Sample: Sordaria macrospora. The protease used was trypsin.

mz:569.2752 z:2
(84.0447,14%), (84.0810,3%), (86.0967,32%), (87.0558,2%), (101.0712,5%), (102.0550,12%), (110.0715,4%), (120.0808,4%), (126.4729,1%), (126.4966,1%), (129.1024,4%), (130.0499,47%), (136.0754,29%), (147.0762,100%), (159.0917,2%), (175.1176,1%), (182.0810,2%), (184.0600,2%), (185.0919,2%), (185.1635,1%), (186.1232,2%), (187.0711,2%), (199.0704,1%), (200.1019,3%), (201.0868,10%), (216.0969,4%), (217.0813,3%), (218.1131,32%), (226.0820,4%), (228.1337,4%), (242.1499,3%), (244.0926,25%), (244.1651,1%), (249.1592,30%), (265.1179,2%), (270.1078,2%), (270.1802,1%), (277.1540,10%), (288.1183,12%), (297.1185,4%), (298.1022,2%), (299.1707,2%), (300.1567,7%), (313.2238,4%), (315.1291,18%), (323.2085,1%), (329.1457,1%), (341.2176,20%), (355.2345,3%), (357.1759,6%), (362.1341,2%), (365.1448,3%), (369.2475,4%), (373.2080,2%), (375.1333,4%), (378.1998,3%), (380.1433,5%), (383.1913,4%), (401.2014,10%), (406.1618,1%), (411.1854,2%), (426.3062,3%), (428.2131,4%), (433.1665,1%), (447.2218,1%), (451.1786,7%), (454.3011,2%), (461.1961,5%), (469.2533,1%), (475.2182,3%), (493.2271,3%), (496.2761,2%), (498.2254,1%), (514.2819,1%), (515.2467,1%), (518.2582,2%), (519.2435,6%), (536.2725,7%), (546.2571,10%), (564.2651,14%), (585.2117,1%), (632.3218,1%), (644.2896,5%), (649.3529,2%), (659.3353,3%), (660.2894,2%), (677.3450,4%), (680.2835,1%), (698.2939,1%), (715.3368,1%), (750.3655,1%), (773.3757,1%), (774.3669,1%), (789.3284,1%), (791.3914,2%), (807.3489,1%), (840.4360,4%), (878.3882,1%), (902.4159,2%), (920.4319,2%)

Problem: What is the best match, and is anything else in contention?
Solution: LYTDAINEAQ, near certain, 99%

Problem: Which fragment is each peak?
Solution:
84.0447	imm. E-H2O
86.0967	imm. L/I
87.0558	imm. N
101.0712	imm. Q
102.0550	imm. E
130.0499	y1-NH3
136.0754	imm. Y
147.0762	y1
187.0711	int. DA
199.0704	int. TD-H2O
200.1019	y2-H2O
201.0868	y2-NH3
216.0969	int. NE-CO
217.0813	int. TD
218.1131	y2
226.0820	int. NE-H2O
228.1337	int. IN
244.0926	int. NE
249.1592	a2
265.1179	int. YT
270.1078	int. TDA-H2O
277.1540	b2
288.1183	int. TDA
297.1185	int. NEA-H2O
299.1707	int. AIN
300.1567	int. DAI
315.1291	int. NEA
329.1457	y3-H2O
357.1759	int. INE
362.1341	int. YTD-H2O
378.1998	b3
380.1433	int. YTD
401.2014	int. TDAI
428.2131	int. AINE
451.1786	int. YTDA
461.1961	y4
475.2182	b4-H2O
493.2271	b4
536.2725	a5
546.2571	b5-H2O
564.2651	b5
649.3529	a6
659.3353	b6-H2O
677.3450	b6
773.3757	b7-H2O
774.3669	b7-NH3
791.3914	b7
902.4159	b8-H2O
920.4319	b8